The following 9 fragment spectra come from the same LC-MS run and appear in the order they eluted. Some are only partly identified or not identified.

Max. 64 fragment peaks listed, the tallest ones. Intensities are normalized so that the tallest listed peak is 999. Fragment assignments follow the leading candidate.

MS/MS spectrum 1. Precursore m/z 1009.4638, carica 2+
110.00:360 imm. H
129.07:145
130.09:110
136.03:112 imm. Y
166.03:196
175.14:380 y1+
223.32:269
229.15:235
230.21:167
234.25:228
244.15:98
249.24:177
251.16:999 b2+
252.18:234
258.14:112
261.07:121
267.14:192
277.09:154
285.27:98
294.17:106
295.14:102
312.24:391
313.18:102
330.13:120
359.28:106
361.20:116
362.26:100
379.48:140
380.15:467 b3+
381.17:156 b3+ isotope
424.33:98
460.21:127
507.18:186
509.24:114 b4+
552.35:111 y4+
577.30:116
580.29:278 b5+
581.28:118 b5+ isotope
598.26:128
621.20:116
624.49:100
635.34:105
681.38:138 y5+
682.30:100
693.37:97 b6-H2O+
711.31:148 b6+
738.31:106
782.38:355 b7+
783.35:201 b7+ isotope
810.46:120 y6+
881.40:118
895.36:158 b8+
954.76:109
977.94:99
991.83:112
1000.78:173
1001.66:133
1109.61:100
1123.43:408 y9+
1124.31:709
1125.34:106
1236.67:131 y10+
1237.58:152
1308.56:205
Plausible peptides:
#1 LHEEAMALPSEEEYAE(me)R (75%)
#2 LHEEAMALPSEEE(me)YAER (10%)

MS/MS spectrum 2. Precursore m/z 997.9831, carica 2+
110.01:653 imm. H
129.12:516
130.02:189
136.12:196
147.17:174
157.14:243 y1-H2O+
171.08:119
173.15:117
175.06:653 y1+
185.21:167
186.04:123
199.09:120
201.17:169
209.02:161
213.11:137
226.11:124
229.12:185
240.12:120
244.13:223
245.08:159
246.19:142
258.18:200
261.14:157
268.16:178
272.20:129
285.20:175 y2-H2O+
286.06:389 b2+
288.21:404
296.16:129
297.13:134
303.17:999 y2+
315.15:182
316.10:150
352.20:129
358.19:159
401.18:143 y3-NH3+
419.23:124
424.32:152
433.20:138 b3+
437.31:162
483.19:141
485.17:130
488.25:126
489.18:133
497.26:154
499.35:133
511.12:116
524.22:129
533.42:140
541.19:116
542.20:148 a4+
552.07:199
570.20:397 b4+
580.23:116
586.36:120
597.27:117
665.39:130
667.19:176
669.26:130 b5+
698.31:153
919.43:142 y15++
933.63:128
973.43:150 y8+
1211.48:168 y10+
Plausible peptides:
#1 (ac)-DQFHVDHTELSLIDQR (80%)

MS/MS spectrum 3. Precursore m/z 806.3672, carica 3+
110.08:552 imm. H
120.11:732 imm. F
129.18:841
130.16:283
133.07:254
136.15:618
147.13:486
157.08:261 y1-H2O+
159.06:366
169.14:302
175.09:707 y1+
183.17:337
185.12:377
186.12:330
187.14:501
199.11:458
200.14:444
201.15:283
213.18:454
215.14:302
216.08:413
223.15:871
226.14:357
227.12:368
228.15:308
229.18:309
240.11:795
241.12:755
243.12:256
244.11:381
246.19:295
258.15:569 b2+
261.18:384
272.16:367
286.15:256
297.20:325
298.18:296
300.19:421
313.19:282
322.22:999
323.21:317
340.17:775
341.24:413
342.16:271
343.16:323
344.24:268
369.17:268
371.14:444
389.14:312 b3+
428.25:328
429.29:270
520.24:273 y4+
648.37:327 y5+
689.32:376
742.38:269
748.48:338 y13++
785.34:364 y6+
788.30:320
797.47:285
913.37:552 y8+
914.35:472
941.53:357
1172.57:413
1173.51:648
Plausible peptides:
#1 EQMEQQFSSNFFGAHQLTMR selected as M+1 (90%)

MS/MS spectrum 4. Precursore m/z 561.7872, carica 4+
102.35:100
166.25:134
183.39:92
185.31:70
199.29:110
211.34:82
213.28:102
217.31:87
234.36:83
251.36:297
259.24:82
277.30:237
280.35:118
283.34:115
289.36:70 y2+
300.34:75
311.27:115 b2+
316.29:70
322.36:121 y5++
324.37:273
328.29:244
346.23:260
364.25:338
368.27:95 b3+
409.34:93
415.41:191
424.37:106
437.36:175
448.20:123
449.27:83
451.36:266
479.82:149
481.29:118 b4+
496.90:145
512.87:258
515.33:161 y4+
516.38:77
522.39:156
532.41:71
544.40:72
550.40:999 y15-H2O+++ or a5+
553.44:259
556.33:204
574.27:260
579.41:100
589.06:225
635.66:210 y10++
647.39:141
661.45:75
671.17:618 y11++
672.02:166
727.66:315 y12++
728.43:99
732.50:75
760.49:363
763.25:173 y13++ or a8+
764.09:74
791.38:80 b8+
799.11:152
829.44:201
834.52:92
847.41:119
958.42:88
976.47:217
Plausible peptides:
#1 M(ox)YGLPAAAIAIW(diox)HSAKPENR (80%)

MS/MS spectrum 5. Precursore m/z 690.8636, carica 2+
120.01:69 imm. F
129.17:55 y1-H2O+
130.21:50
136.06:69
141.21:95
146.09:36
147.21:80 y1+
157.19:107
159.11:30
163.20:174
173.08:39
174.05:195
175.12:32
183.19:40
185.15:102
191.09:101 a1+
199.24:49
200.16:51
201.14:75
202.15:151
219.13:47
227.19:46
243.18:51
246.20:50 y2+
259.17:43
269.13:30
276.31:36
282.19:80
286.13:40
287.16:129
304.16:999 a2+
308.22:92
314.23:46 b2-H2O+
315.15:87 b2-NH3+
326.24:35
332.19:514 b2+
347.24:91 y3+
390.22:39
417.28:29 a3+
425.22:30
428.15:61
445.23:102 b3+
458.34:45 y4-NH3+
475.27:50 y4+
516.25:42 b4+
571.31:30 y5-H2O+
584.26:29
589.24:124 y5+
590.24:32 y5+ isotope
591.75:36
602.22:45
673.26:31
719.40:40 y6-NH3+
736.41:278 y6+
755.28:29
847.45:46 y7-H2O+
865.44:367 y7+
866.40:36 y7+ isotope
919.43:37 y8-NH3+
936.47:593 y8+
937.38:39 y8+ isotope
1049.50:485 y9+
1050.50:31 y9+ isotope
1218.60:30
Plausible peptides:
#1 W(diox)ILAEFNQTVK (90%)

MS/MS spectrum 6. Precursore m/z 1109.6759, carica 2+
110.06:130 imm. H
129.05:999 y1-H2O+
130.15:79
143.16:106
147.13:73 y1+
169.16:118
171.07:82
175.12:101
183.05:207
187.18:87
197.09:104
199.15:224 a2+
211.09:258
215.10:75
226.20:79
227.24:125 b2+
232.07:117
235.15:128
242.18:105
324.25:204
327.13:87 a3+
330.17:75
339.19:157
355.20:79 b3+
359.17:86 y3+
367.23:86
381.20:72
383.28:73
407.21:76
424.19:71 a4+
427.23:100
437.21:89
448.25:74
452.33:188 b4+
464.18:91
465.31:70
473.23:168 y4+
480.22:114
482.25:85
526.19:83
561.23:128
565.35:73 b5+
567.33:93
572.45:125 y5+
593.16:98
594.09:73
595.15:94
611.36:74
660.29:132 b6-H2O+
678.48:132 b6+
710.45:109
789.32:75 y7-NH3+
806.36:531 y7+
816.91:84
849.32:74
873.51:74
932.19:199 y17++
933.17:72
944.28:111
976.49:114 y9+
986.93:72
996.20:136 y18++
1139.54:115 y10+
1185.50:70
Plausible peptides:
#1 LIKPLLGTLEYGLPHVNLVK selected as M+1 (99%)

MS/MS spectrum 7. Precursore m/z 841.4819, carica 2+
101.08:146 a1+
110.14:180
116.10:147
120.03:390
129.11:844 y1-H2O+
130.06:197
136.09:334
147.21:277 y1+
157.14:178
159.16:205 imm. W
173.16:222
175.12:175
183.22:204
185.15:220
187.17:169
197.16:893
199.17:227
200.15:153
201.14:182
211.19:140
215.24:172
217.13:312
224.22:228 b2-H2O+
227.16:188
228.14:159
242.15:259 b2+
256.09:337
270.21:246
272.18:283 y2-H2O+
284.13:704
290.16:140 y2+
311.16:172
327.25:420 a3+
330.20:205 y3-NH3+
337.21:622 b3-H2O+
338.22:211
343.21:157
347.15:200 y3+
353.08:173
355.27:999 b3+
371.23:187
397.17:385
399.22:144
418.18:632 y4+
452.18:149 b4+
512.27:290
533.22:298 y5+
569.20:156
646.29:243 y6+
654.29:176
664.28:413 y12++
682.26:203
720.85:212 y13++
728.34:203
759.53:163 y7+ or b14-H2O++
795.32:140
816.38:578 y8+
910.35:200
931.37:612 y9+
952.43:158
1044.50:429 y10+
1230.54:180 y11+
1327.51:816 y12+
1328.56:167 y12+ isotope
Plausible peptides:
#1 KLLPWIDGLLDAGE(me)K (90%)

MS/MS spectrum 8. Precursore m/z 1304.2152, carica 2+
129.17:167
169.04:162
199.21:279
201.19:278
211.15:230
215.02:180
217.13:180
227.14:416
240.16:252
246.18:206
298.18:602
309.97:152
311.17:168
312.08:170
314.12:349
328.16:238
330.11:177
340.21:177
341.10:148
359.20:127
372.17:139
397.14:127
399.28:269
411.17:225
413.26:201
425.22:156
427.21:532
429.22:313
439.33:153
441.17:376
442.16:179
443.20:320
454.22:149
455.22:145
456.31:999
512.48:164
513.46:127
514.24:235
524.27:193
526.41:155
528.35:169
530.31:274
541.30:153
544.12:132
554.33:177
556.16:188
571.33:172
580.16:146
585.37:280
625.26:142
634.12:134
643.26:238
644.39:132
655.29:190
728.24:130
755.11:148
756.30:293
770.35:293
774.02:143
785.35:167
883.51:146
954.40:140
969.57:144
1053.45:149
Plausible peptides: none found

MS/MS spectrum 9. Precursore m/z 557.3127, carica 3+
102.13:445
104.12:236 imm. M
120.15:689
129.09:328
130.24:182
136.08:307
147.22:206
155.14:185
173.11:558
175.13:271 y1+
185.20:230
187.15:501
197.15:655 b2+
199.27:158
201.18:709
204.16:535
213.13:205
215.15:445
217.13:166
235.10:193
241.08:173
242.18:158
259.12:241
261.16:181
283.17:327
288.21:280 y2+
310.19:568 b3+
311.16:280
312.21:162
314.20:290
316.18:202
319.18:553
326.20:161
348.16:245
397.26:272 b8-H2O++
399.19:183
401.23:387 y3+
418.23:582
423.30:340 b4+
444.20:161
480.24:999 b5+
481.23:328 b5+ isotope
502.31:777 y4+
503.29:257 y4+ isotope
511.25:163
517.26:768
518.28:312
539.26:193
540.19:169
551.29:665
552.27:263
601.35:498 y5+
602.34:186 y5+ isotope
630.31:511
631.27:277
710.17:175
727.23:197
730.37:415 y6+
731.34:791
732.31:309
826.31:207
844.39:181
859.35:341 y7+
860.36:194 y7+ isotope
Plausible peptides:
#1 (+26)-IGIIGAMEEEVTLLR (90%)

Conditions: This sample is of Salmonella phage SPN3US origin. Recorded for this sample: material: cells; medium: M9CA medium with glucose. Protease: trypsin. Data were collected on Orbitrap Fusion Lumos. Fragment m/z values are accurate only to about 0.5.